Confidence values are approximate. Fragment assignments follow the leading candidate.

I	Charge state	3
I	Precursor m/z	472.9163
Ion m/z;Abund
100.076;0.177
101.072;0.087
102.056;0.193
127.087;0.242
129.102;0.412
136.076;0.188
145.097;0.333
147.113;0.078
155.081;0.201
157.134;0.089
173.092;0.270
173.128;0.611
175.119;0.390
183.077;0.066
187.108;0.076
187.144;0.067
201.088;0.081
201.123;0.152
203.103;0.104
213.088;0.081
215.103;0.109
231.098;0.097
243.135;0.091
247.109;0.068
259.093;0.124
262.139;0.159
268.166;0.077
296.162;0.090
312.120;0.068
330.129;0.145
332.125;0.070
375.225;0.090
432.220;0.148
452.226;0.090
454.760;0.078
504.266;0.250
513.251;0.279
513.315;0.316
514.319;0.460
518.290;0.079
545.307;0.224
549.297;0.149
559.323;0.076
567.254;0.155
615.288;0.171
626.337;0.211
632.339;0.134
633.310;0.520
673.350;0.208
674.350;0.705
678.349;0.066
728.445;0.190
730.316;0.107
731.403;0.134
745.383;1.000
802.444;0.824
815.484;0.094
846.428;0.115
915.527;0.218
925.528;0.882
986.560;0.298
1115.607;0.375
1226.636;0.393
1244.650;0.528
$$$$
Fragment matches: 101.072 imm. Q | 102.056 imm. E | 145.097 a2 | 155.081 b2-18 | 173.092 b2 | 175.119 y1 | 312.120 EEA-18 internal | 330.129 EEA internal | 432.220 y3 | 545.307 y4 | 549.297 y9-18^2 | 673.350 y11^2 | 674.350 y5 | 802.444 y6 | 915.527 y7 | 986.560 y8 | 1115.607 y9 | 1226.636 y10-18 | 1244.650 y10
Best candidate: ATEEAIKELQER
Confidence in the match: confident, 99%
Precursor mass error: +1.0 ppm | Matched intensity: 40% | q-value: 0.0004 | Order not shown by the fragments: Q10-E11

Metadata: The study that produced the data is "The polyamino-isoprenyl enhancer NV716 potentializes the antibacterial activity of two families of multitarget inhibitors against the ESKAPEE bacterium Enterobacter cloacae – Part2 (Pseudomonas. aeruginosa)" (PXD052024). The biological material was derived from Pseudomonas aeruginosa BWHPSA046. Sample conditions: strain: PAO1; material: total cell lysate; extract: streptavidin enrichment of desthiobiotin-clicked proteins. Digestion was done with trypsin. Mass spectrometer used: Q Exactive Plus. Peaks come from MaxQuant's processed lists, in which most multiply charged fragments are given as 1+.